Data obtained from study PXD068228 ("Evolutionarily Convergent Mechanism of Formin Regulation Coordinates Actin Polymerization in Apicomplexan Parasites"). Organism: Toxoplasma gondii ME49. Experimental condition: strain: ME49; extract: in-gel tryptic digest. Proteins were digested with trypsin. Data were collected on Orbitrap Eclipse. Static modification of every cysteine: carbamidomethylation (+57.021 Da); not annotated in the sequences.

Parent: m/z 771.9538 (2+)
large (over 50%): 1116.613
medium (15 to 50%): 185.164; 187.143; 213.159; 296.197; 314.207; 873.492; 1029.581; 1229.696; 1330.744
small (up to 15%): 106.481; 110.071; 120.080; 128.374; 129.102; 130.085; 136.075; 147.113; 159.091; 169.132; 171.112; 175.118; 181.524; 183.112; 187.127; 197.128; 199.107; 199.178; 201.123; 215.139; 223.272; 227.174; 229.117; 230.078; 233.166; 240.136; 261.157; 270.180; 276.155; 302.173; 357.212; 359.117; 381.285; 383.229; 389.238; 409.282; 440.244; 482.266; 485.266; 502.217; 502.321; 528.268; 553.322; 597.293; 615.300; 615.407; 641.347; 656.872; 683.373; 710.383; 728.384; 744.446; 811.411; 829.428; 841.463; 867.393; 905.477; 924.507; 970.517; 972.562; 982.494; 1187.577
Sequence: LVTISGVEEIILEK
Estimated confidence: 99%
Other candidates: none
Chemical formula: C70H123N15O23 | Precursor error: +0.9 ppm | Matched intensity: 73% | Cleavages seen: 12 of 13 | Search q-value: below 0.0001 | Protein: SWI2/SNF2 Brahma-like putative (TGME49_320300, A0A125YUI6) | Position in protein: 1132-1145 | Observed mass: 1541.893 Da
Interpreted peaks:
| m/z | ion |
|---|---|
| 147.113 | y(1) |
| 276.155 | y(2) |
| 389.238 | y(3) |
| 502.321 | y(4) |
| 615.407 | y(5) |
| 744.446 | y(6) |
| 873.492 | y(7) |
| 972.562 | y(8) |
| 1029.581 | y(9) |
| 1116.613 | y(10) |
| 1229.696 | y(11) |
| 1330.744 | y(12) |
| 213.159 | b(2) |
| 314.207 | b(3) |
| 129.102 | y(1)-H2O |
| 130.085 | y(1)-NH3 |
| 656.872 | y(12)-H2O++ |
| 296.197 | b(3)-H2O |
| 409.282 | b(4)-H2O |
| 185.164 | a(2) |
| 183.112 | internal-VT-H2O |
| 187.143 | internal-TI-CO |
| 197.128 | internal-TI-H2O |
| 201.123 | internal-VT |
| 215.139 | internal-TI |
| 227.174 | internal-II |
| 229.117 | internal-VE |
| 302.173 | internal-TIS |
| 357.212 | internal-ISGV |